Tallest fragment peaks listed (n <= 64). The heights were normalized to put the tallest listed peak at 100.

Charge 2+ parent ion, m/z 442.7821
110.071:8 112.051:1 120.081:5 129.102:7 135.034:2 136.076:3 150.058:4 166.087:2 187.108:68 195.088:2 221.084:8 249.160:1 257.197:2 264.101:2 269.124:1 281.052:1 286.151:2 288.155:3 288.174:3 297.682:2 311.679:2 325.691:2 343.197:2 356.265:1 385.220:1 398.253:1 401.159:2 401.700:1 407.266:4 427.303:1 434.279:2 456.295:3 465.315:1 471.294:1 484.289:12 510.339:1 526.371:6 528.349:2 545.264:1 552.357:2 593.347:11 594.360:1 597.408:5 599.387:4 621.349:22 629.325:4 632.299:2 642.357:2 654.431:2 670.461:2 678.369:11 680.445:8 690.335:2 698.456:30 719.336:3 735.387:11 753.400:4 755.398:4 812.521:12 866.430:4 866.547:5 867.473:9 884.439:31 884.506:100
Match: KKVAVATPA (secure, 99%)
PTMs: none
Calculated monoisotopic mass: 883.5491 Da
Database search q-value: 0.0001
Taxon: Homo sapiens
Fragment assignments:
mz,ion
187.108,y2+
698.456,b7+
680.445,b7-H2O+
526.371,b5+
597.408,b6+
288.155,y3+
343.197,internal AVAT
257.197,b2+
670.461,a7+
427.303,b4+
356.265,b3+

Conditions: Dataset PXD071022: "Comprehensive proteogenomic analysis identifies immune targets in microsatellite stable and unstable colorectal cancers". Source species: Homo sapiens. Recorded for this sample: material: primary tumor tissue (colon); clinical group: colorectal adenocarcinoma; extract: HLA class I peptides (W6/32 immunoprecipitation). Digestion: none; peptides measured without protease treatment. The mass spectrometer used for acquisition was Orbitrap Ascend.